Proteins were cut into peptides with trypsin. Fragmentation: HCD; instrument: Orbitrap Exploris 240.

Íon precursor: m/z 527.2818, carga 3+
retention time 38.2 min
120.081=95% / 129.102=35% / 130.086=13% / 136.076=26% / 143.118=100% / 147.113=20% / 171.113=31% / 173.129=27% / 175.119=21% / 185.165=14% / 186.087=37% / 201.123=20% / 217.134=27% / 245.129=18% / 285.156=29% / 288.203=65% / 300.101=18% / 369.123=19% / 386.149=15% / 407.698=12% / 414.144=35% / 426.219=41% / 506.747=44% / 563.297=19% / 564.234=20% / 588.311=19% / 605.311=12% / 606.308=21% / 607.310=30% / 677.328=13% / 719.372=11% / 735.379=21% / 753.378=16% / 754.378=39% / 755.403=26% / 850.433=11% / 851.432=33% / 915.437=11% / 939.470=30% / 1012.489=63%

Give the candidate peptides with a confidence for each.
GIGQVLPTHLMEER (99%)

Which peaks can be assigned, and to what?
y1+ at 175.119 | y5+ at 677.328 | y6++ at 407.698 | y7+ at 915.437 | y8+ at 1012.489 | y8++ at 506.747 | b2+ at 171.113 | a2+ at 143.118 | internal GQV at 285.156